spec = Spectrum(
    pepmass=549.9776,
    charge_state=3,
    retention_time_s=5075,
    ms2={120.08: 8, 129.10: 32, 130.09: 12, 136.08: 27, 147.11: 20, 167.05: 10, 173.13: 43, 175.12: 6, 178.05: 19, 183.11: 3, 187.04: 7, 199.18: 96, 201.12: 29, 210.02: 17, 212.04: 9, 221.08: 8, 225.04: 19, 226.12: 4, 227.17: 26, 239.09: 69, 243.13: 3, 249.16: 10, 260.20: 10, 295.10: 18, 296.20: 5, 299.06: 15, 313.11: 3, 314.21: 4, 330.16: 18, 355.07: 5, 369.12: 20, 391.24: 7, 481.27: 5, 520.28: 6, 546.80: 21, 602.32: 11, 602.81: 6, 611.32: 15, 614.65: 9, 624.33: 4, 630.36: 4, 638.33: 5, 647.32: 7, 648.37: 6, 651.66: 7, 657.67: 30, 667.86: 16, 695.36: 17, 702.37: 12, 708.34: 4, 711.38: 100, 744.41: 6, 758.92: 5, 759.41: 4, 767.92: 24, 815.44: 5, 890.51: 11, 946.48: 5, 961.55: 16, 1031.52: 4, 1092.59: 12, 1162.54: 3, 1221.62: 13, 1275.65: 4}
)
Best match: LLSLEMANKKEMLK
Estimated probability: 0.99
Mods: none; Matched intensity: 61%; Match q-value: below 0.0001; Protein: Small ribosomal subunit protein uS15m (MRPS15, P82914); Location: 92-105; Order not shown by the fragments: N8-K9
Ions assigned: 147.11: y1; 260.20: y2; 391.24: y3; 520.28: y4; 648.37: y5; 890.51: y7; 961.55: y8; 481.27: y8++; 1092.59: y9; 546.80: y9++; 1221.62: y10; 611.32: y10++; 667.86: y11++; 711.38: y12++; 767.92: y13++; 227.17: b2; 314.21: b3; 129.10: y1-H2O; 130.09: y1-NH3; 630.36: y5-H2O; 602.32: y10-H2O++; 602.81: y10-NH3++; 702.37: y12-H2O++; 758.92: y13-H2O++; 759.41: y13-NH3++; 296.20: b3-H2O; 199.18: a2; 173.13: int(LS-CO); 183.11: int(LS-H2O); 201.12: int(LS); 243.13: int(LE); 330.16: int(SLE)

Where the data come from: Species listed for the study: Homo sapiens and Mus musculus. The enzyme used for digestion was trypsin. Tandem mass spectra were obtained on Q Exactive.